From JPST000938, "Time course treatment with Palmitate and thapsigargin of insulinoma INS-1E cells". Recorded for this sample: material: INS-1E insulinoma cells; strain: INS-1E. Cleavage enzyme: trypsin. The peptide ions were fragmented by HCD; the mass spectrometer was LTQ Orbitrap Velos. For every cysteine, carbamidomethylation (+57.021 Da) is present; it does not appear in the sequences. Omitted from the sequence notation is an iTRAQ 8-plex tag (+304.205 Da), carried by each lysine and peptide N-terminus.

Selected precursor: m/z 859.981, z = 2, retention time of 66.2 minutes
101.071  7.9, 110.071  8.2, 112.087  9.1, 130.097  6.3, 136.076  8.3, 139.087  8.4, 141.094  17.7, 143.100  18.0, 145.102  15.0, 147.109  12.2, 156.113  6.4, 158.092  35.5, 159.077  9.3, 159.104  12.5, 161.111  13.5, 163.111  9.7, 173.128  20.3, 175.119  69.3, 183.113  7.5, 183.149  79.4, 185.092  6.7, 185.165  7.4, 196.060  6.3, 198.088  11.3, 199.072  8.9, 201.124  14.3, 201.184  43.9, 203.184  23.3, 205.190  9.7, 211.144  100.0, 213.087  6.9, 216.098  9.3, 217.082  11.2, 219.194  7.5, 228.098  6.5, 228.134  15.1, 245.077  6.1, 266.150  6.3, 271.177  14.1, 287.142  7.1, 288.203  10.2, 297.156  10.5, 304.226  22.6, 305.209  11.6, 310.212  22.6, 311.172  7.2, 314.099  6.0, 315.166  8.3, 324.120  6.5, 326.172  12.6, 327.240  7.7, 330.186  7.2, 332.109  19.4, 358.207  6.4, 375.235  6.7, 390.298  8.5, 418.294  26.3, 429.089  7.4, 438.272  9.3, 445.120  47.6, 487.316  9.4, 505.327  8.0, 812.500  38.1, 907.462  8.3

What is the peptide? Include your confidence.
LSASEDPLVQSLR [secure, 99%]

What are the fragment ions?
y1 175.119
y7 812.500
y1-NH3 158.092
b1 418.294
int. PLV 310.212
int. SED 332.109
y2-NH3 271.177
int. DPL 326.172
cleaved tag 305.209
int. VQS-H2O 297.156
y2 288.203
b2-H2O 487.316
int. PLVQ 438.272
Imm-R-NH3 112.087
a1 390.298
b6 907.462
int. VQS 315.166
b2 505.327
Imm-Q 101.071
y3 375.235
y3-NH3 358.207
int. SED-H2O 314.099

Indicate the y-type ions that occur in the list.
y1, y2, y3 and y7.